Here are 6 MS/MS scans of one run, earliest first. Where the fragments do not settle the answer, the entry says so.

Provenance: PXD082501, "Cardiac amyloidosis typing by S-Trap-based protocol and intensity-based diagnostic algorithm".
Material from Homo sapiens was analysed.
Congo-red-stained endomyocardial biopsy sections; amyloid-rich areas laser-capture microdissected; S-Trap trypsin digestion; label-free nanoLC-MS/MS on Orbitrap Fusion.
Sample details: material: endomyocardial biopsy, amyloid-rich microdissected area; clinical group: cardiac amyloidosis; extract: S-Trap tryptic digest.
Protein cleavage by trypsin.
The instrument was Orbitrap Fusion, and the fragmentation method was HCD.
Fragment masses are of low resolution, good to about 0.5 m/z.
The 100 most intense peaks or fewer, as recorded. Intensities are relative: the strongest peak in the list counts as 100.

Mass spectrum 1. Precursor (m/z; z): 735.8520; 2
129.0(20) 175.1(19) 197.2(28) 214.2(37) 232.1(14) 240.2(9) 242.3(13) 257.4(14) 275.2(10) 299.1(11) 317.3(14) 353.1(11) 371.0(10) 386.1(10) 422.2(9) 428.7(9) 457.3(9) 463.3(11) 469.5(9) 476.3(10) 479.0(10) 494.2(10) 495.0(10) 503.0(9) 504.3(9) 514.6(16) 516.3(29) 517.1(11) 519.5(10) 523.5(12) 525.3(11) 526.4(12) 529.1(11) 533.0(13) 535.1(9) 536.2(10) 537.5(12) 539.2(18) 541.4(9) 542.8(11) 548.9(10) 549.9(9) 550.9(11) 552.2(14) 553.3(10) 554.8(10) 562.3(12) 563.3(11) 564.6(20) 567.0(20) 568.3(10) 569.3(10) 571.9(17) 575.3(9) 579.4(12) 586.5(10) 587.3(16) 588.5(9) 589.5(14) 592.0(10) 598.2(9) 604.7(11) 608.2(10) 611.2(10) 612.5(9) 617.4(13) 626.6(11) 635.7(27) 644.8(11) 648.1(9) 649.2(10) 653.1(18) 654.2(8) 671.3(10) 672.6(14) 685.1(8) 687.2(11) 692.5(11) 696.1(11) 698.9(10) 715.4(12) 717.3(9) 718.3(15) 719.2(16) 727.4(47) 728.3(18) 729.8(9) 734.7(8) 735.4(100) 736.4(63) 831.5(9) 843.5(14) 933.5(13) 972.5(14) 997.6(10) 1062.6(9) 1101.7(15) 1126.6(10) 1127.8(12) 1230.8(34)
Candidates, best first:
1) SSGIEN[Deamidated]GAFQGM[Oxidation]KK: 0.85
2) SSGIENGAFQ[Deamidated]GM[Oxidation]KK: 0.15
The site of the modification is ambiguous.
Mass error: +5.0 ppm | Protein match: Decorin (DCN, P07585) | Taxon: Homo sapiens | Observed mass: 1469.689 Da
Assigned peaks (top candidate): 214.2 -> b3-H2O, 129.0 -> y1-H2O, 175.1 -> b2, 232.1 -> b3, 692.5 -> y13(2+), 1126.6 -> y10, 275.2 -> y2, 997.6 -> y9, 717.3 -> b8, 422.2 -> y3

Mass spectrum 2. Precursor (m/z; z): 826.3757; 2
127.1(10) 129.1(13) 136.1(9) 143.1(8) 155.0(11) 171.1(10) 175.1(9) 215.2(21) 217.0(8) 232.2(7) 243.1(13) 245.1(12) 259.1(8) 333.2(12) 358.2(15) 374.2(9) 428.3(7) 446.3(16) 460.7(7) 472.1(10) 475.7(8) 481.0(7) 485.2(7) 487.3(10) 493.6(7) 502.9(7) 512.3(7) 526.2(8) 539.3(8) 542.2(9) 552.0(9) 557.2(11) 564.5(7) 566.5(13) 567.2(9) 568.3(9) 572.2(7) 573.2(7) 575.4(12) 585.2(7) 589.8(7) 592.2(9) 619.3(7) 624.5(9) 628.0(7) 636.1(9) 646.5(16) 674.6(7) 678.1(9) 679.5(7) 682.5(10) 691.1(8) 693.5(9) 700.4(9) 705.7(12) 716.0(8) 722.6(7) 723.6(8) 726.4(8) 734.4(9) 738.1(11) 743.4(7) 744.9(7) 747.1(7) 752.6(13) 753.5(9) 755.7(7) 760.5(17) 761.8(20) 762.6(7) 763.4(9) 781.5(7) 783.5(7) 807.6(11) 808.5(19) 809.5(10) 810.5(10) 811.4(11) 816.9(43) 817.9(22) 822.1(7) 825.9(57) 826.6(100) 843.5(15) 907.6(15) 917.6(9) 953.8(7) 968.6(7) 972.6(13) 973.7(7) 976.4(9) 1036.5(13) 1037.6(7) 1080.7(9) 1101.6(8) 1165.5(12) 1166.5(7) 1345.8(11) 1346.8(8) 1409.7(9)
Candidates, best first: unassigned
Observed mass: 1650.737 Da

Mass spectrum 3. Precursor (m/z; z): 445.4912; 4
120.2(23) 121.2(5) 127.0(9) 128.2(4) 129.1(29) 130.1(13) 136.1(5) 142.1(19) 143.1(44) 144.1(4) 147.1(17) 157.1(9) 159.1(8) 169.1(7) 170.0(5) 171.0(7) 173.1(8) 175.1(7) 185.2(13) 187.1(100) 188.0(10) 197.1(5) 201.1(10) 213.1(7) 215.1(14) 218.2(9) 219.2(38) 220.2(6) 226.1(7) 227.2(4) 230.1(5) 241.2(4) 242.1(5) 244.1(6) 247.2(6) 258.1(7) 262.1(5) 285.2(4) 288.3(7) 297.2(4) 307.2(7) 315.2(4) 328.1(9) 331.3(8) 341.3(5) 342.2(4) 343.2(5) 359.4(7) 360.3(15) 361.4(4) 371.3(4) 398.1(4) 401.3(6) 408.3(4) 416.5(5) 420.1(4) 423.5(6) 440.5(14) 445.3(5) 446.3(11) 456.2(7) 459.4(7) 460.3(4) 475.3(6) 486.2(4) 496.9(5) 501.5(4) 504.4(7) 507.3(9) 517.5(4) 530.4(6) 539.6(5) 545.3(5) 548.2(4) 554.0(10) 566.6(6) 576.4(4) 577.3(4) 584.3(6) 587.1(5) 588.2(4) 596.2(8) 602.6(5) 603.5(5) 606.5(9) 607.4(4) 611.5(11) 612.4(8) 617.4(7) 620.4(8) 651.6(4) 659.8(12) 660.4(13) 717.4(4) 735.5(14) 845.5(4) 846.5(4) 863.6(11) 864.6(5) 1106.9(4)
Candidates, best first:
1) DVFVPDDKQEFVK[Methyl]AK: 0.90
Mass error: +6.0 ppm | Protein match: Myosin-7 (MYH7, P12883) | Taxon: Homo sapiens | Observed mass: 1777.936 Da
Assigned peaks: 187.1 -> a2, 129.1 -> y1-H2O, 120.2 -> imm(F), 147.1 -> y1, 360.3 -> y3, 735.5 -> y6, 215.1 -> b2, 440.5 -> y11(3+), 659.8 -> y11(2+), 611.5 -> y10(2+), 863.6 -> y7, 554.0 -> y9(2+), 201.1 -> y2-NH3, 606.5 -> y5, 218.2 -> y2, 459.4 -> y4, 197.1 -> b2-H2O, 343.2 -> y3-NH3, 864.6 -> y7 iso1, 361.4 -> y3 iso1, 607.4 -> y5 iso1

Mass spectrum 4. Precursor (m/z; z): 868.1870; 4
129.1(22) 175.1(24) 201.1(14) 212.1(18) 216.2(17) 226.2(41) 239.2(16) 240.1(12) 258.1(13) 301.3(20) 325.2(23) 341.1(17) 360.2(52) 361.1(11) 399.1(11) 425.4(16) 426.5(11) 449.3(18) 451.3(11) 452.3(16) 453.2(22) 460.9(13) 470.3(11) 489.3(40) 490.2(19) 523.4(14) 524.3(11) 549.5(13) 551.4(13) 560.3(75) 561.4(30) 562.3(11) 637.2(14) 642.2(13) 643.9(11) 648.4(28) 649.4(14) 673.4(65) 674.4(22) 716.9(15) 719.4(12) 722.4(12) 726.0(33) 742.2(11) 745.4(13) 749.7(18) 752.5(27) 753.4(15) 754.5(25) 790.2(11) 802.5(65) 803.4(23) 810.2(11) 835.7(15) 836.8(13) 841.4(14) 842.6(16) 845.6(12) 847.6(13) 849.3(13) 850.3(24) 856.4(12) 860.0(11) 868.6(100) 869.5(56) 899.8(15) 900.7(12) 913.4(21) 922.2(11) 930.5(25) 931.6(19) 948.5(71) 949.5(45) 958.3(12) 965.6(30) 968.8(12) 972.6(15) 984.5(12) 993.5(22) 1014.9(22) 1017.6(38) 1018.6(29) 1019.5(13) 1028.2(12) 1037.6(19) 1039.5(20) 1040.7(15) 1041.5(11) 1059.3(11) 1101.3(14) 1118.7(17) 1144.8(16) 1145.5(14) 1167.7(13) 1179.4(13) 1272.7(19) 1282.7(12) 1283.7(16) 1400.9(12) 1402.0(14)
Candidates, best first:
1) ASAAPKPEPVPVQKPTVTSVC[Trioxidation]SETSQELAEGQR: 0.70
2) something unlisted: 0.30
Observed mass: 3468.719 Da
Assigned peaks: 560.3 -> y5, 948.5 -> b10, 802.5 -> y7, 673.4 -> y6, 360.2 -> y3, 949.5 -> b10 iso1, 489.3 -> y4, 1017.6 -> y9, 561.4 -> y5 iso1, 1018.6 -> y9 iso1, 752.5 -> b8, 930.5 -> y8, 175.1 -> y1, 803.4 -> y7 iso1, 674.4 -> y6 iso1, 913.4 -> y8-NH3, 301.3 -> b4, 1272.7 -> b13, 749.7 -> b15(2+), 212.1 -> b3-H2O, 1118.7 -> y10, 425.4 -> b9(2+), 1144.8 -> b12, 753.4 -> b8 iso1, 523.4 -> b11(2+), 1167.7 -> b23-H2O(2+), 1400.9 -> b14, 361.1 -> y3 iso1

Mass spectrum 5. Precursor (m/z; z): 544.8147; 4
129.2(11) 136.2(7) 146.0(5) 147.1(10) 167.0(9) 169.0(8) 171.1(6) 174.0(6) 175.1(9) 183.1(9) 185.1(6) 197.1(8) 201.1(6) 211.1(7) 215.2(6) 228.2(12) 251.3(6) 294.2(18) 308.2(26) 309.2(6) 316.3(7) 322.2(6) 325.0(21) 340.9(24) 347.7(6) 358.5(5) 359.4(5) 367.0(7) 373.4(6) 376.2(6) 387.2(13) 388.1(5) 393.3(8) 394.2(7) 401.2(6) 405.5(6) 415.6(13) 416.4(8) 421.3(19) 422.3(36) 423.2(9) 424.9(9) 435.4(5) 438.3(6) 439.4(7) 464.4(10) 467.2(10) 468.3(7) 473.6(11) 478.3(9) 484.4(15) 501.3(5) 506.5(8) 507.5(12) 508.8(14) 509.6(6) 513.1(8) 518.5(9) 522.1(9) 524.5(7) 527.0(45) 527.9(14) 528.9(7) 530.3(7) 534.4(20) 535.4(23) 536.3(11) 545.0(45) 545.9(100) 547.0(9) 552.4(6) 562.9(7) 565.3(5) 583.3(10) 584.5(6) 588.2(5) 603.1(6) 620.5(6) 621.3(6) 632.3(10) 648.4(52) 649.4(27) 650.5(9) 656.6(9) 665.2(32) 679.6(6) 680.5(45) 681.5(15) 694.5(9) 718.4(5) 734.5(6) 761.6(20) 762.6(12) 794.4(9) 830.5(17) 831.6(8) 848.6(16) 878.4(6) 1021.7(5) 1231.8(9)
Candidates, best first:
1) VAHILNISPPLNLNPVW[Trp->Kynurenin]FK: 0.90
Mass error: +4.2 ppm | Protein match: Hydroxysteroid dehydrogenase-like protein 2 (HSDL2, Q6YN16) | Taxon: Homo sapiens | Observed mass: 2175.230 Da
Assigned peaks: 648.4 -> b6, 680.5 -> y5, 665.2 -> y11(2+), 649.4 -> b6 iso1, 308.2 -> b3, 340.9 -> y5(2+), 325.0 -> b6(2+), 761.6 -> b7, 534.4 -> b5, 421.3 -> b4, 294.2 -> y2, 830.5 -> b8-H2O, 848.6 -> b8, 484.4 -> y3, 681.5 -> y5 iso1, 762.6 -> b7 iso1, 129.2 -> y1-H2O, 473.6 -> b9(2+), 583.3 -> y4, 794.4 -> y6, 424.9 -> b8(2+), 522.1 -> b10(2+), 1231.8 -> y10, 393.3 -> a4, 171.1 -> b2, 620.5 -> a6, 1021.7 -> y8

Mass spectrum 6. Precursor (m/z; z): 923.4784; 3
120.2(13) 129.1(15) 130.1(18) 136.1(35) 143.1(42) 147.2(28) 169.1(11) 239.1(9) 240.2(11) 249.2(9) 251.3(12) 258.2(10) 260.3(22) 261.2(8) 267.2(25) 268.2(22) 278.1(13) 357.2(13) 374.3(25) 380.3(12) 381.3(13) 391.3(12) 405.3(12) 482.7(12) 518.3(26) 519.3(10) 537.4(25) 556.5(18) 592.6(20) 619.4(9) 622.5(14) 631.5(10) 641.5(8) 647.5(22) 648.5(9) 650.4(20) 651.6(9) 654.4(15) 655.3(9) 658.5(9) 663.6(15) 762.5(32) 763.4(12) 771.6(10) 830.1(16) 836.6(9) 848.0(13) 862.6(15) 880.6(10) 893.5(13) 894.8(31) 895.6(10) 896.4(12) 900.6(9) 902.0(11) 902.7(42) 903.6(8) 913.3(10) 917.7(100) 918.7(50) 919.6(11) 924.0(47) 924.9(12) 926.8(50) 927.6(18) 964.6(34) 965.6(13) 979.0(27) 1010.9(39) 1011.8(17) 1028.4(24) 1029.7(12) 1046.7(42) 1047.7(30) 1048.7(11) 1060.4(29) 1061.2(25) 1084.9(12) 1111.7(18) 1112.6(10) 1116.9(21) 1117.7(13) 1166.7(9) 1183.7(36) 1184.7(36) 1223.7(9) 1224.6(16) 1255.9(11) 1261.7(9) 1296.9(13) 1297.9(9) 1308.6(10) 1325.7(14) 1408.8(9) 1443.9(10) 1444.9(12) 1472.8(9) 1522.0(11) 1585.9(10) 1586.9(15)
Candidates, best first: no peptide assigned
Observed mass: 2767.413 Da